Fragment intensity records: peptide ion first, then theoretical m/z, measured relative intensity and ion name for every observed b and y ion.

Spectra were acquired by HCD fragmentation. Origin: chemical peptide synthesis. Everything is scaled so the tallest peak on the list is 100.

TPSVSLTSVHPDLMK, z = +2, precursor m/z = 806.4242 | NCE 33
```
* 147.113  73 (y1)
* 199.108  64 (b2)
* 278.153  14 (y2)
* 286.140  47 (b3)
* 385.208  13 (b4)
* 391.237  16 (y3)
* 506.264  11 (y4)
* 585.324  12 (b6)
* 603.317  100 (y5)
* 686.372  16 (b7)
* 740.376  29 (y6)
* 926.476  24 (y8)
* 1009.531  35 (b10)
* 1140.608  10 (y10)
```

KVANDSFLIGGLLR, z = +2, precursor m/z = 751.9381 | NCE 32
```
* 175.119  12 (y1)
* 228.171  13 (b2)
* 288.203  4 (y2)
* 299.208  9 (b3)
* 458.309  6 (y4)
* 515.330  40 (y5)
* 528.278  13 (b5)
* 615.310  3 (b6)
* 628.414  27 (y6)
* 741.498  28 (y7)
* 762.378  5 (b7)
* 875.462  7 (b8)
* 888.567  24 (y8)
* 975.599  50 (y9)
* 988.546  9 (b9)
* 1045.568  2 (b10)
* 1090.625  27 (y10)
* 1102.589  2 (b11)
* 1204.668  34 (y11)
* 1215.673  3 (b12)
* 1275.706  100 (y12)
* 1374.774  28 (y13)
```

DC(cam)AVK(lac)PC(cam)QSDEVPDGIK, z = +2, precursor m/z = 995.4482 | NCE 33
```
* 147.113  12 (y1)
* 317.218  7 (y3)
* 529.298  100 (y5)
* 628.366  12 (y6)
* 757.409  12 (y7)
* 903.370  6 (b7)
* 959.468  13 (y9)
```

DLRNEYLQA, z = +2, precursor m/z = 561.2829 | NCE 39
```
* 218.114  12 (y2)
* 229.118  5 (b2)
* 314.656  5 (b5 2+)
* 331.198  1 (y3)
* 385.219  9 (b3)
* 396.188  1 (b6 2+)
* 499.262  8 (b4)
* 628.305  100 (b5)
* 791.368  75 (b6)
* 904.452  18 (b7)
```